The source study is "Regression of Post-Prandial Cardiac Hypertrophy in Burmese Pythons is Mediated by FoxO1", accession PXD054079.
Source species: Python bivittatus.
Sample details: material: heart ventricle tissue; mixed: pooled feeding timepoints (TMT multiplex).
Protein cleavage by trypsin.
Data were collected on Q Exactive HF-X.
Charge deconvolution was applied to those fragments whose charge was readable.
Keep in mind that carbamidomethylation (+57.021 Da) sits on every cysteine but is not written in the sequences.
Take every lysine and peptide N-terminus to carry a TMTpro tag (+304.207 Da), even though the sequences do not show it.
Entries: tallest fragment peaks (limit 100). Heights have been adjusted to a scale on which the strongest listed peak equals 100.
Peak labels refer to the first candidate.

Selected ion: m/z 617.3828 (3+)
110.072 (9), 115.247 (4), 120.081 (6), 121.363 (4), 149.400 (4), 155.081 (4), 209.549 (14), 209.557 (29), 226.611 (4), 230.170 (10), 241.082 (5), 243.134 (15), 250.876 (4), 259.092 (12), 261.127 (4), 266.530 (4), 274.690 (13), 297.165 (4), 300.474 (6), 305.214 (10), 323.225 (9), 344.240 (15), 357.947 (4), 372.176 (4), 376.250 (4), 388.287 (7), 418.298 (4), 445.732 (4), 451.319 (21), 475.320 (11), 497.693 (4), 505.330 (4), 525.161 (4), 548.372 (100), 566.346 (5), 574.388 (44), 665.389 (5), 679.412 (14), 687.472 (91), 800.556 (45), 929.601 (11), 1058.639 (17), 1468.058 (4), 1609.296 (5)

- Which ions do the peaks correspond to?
  241.082: int EE-H2O
243.134: int LE
259.092: int EE
274.690: y2++
305.214: cleaved tag
372.176: int LEE
451.319: y1
475.320: b2
548.372: y2
574.388: b3
679.412: y3
687.472: b4
800.556: b5
929.601: b6
1058.639: b7

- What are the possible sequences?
  GIVLLEELMPK
Conf.: very high, 98%
Runners-up: none close

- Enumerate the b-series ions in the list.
  b2, b3, b4, b5, b6 and b7.

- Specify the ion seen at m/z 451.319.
  m/z 451.319 = y1; the last residue (K), charge 1+.